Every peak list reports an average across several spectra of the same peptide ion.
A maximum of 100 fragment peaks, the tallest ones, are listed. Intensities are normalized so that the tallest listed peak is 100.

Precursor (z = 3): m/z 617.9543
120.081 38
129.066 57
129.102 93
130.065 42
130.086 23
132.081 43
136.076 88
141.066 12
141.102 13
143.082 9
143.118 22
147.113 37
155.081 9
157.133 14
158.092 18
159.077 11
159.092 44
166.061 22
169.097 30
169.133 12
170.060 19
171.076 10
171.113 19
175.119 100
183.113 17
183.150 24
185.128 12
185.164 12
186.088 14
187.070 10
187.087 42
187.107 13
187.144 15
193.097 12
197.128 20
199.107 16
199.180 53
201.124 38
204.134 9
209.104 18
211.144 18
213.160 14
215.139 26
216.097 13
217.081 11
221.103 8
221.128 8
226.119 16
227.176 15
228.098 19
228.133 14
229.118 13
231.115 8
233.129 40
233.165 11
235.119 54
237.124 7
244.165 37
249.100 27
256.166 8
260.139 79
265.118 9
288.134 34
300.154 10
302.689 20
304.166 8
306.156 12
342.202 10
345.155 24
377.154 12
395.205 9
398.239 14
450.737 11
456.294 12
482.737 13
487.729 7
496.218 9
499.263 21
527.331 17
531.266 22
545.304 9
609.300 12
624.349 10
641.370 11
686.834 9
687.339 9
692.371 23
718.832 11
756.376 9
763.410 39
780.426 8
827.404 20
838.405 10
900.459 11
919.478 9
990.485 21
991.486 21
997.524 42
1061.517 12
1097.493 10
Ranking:
1. TWGAPYDPHAFLSSM[Oxidation]R, probability 0.99
Mods: oxidation on M15
Chemical formula: C84H118N22O24S
Calculated monoisotopic mass: 1850.8410 Da
Backbone bonds with an ion: 10 of 15
Organism: Escherichia coli
Stretches of unproven order: T1-W2, P5-D7, S13-M15
Ion assignments: y1 (175.12); y4 (496.22); y5 (609.30); y6 (756.38); y7 (827.40); y8(2+) (482.74); y9 (1061.52); y9(2+) (531.27); y12(2+) (718.83); b2 (288.13); b3 (345.16); y1-17 (158.09); y5-64 (545.30); y6-64 (692.37); y7-64 (763.41); y8-64 (900.46); y8-64(2+) (450.74); y9-64 (997.52); y9-64(2+) (499.26); y12-64(2+) (686.83); a2 (260.14); int(GAP) (226.12); int(PHA) (306.16); immonium F (120.08); immonium Y (136.08); immonium W (159.09); y12-64(2+) 13C (687.34)

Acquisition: Organism: Escherichia coli. Fragmentation = HCD.